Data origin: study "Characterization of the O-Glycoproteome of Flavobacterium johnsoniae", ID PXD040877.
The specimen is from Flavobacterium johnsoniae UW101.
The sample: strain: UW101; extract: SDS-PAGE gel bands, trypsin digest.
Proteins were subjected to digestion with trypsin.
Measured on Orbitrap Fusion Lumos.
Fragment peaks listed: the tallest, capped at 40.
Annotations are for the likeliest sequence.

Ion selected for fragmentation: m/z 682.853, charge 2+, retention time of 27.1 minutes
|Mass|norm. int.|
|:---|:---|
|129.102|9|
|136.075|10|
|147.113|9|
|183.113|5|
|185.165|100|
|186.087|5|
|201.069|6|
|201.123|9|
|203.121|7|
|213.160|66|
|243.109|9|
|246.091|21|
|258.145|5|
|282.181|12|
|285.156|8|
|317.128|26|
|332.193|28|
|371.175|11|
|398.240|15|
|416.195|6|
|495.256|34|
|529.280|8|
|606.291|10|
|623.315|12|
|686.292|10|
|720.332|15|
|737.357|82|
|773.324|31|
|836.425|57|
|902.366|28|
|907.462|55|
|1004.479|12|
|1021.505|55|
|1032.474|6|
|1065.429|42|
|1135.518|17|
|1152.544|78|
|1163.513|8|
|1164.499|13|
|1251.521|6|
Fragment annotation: y1 at 147.11; y3 at 332.19; y4 at 495.26; y5 at 623.32; y6 at 737.36; y7 at 836.43; y8 at 907.46; y9 at 1021.51; y10 at 1152.54; b2 at 213.16; b5 at 529.28; y1-H2O at 129.10; y2-NH3 at 258.15; y5-NH3 at 606.29; y6-NH3 at 720.33; y9-NH3 at 1004.48; y10-NH3 at 1135.52; a2 at 185.17; internal NA at 186.09; internal NQ at 243.11; internal MN at 246.09; internal NAV at 285.16; internal MNA at 317.13; internal VMNA at 416.20; imm(Y) at 136.08
Leading candidate: LVMNAVNQYGQK (secure, 99%)
Mods: none
Chemical formula: C59H97N17O18S
Intensity explained: 78%
Bonds covered: 9 of 11
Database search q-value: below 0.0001
Protein match: Candidate dextranase Glycoside hydrolase family 66 (Fjoh_4431, A5FBI2)
Protein's organism: Flavobacterium johnsoniae
Observed mass: 1363.691 Da